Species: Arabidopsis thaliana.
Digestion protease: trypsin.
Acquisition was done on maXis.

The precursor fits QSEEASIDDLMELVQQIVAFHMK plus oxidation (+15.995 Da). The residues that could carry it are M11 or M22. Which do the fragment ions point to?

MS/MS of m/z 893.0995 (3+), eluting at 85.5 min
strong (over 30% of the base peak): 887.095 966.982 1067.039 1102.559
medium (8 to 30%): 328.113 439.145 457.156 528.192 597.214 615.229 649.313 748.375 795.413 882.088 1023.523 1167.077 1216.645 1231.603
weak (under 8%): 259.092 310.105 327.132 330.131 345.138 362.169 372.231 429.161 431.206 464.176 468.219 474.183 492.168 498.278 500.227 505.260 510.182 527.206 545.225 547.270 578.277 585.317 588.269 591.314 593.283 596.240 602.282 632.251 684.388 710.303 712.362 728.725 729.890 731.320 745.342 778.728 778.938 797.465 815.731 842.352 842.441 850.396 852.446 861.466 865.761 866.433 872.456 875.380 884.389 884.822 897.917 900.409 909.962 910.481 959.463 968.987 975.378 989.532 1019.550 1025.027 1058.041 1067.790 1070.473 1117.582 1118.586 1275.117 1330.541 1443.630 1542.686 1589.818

M22 is the site: QSEEASIDDLMELVQQIVAFHM[Oxidation]K. The observation of y5 at 649.313, y6 at 748.375 and y10 at 1216.645 is consistent with M22 and inconsistent with M11.

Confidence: almost certain
Peaks accounted for: 259.092 EE internal, 327.132 b3-H2O, 328.113 b3-NH3, 330.131 EEA internal, 345.138 b3, 431.206 y3, 457.156 b4-NH3, 474.183 b4, 527.206 b5-H2O, 528.192 b5-NH3, 545.225 b5, 578.277 y4, 585.317 y5-CH4SO, 615.229 b6-NH3, 632.251 b6, 649.313 y5, 684.388 y6-CH4SO, 729.890 y12++, 745.342 b7, 748.375 y6, 795.413 y13++, 797.465 y7-CH4SO, 842.352 b8-H2O, 861.466 y7, 887.095 precursor-H2O+++, 966.982 y16++, 989.532 y8, 1023.523 y17++, 1058.041 y18-H2O++, 1067.039 y18++, 1070.473 b10-H2O, 1102.559 y19++, 1117.582 y9, 1118.586 y9 isotope, 1167.077 y20++, 1216.645 y10, 1231.603 y21++, 1275.117 y22++, 1330.541 b12-H2O, 1443.630 b13-H2O, 1542.686 b14-H2O, 1589.818 y13